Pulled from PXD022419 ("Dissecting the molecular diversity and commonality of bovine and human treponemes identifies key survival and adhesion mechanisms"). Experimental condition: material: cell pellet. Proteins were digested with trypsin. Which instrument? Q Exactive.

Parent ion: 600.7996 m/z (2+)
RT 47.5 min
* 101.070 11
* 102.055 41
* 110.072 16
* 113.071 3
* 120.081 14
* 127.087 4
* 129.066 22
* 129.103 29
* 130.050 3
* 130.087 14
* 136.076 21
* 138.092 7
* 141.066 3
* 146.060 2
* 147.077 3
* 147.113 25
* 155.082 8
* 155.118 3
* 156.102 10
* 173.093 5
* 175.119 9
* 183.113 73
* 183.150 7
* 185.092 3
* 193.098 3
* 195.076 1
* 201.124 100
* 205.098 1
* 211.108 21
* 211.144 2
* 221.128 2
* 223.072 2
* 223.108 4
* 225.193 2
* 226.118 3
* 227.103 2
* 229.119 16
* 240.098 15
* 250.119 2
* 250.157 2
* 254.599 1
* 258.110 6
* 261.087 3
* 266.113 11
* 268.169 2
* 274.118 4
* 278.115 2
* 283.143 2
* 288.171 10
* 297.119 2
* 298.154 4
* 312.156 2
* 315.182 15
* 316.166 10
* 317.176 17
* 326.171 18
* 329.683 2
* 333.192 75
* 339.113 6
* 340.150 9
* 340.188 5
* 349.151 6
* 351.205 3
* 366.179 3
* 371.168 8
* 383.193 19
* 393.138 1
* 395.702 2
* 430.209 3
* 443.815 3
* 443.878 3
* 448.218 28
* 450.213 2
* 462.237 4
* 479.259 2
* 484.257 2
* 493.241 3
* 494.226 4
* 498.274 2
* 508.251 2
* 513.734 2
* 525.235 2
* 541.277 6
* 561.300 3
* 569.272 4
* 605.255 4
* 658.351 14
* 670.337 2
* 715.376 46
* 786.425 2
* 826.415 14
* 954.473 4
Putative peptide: EVEQGPLDWK
Match probability: 99%
Mods: none
Molecular formula: C54H81N13O18
Theoretical neutral mass: 1199.5823 Da
Explained intensity: 61%
Bond coverage: 7 of 9
Measured neutral mass: 1199.585 Da
Order not fixed by the main ion series: E1-V2, E3-Q4
Assignments:
Q immonium 101.070
a1 102.055
int. GP-CO 127.087
y1-H2O 129.103
y1-NH3 130.087
y1 147.113
int. GP 155.082
int. PL-CO 183.150
a2 201.124
b2-H2O 211.108
int. PL 211.144
b2 229.119
int. EQ-H2O 240.098
int. EQ 258.110
y2-H2O 315.182
y2-NH3 316.166
int. PLD 326.171
y5 2+ 329.683
y2 333.192
b3-H2O 340.150
int. GPLD 383.193
y3-H2O 430.209
y3 448.218
b5-H2O 525.235
y4 561.300
y5 658.351
y6 715.376
y7-NH3 826.415
y8-H2O 954.473